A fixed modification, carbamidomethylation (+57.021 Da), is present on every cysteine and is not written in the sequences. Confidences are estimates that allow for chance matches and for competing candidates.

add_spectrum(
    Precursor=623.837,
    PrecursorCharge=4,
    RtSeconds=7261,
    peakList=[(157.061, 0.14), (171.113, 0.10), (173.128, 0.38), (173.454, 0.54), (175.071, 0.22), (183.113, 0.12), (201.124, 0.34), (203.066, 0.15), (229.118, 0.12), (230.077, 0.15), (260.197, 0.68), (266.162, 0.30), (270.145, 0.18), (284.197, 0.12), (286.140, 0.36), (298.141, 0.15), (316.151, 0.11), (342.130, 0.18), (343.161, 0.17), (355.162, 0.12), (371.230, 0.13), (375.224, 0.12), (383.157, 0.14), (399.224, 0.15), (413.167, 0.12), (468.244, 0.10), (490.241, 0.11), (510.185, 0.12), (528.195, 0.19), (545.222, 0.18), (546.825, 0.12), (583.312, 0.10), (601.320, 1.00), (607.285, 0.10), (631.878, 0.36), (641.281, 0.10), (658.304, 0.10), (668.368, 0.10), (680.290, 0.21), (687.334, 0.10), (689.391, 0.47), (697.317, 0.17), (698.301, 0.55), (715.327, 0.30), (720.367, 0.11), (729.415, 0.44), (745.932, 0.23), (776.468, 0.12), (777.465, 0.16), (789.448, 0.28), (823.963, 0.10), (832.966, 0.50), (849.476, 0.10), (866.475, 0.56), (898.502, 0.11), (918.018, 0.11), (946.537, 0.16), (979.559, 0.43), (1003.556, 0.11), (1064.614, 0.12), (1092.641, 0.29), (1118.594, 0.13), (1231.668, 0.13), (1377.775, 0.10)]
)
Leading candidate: N[+0.9840]SLDNLGISSLDGLLLHKPEDLK [high]
Modified residues: deamidation on N1
Elemental formula: C109H182N28O38
Calculated mass: 2491.3170 Da
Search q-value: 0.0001
Source protein: Oxidoreductase, aldo/keto reductase family protein (HMPREF0397_1947, D5RFG2)
Organism: Fusobacterium nucleatum
Neutral mass: 2491.319 Da
Interpreted peaks: 171.11 internal LG | 173.13 internal SL-CO | 175.07 a2 | 183.11 internal SL-H2O | 201.12 internal SL | 203.07 b2 | 229.12 internal LD | 230.08 internal DN | 260.20 y2 | 266.16 internal HK | 284.20 internal LGI | 286.14 internal LDG | 298.14 b3-H2O | 316.15 b3 | 342.13 internal PED | 343.16 internal LDN | 371.23 internal LGIS | 375.22 y3 | 399.22 internal LDGL | 413.17 b4-H2O | 528.20 b5-NH3 | 545.22 b5 | 546.83 y9²⁺ | 583.31 y5-H2O | 601.32 y5 | 631.88 y11²⁺ | 641.28 b6-NH3 | 658.30 b6 | 687.33 a7 | 689.39 y12²⁺ | 697.32 b7-H2O | 698.30 b7-NH3 | 715.33 b7 | 729.42 y6 | 745.93 y13²⁺ | 789.45 y14²⁺ | 823.96 y15-H2O²⁺ | 832.97 y15²⁺ | 866.48 y7 | 918.02 y17²⁺ | 979.56 y8 | 1092.64 y9 | 1377.78 y12

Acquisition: Organism(s): Fusobacterium nucleatum subsp. nucleatum ATCC 23726. Experimental condition: strain: ATCC 23726; material: cells; genome: NZ_CP028109.1. enzyme=trypsin. Spectra were recorded on Orbitrap Fusion using HCD fragmentation.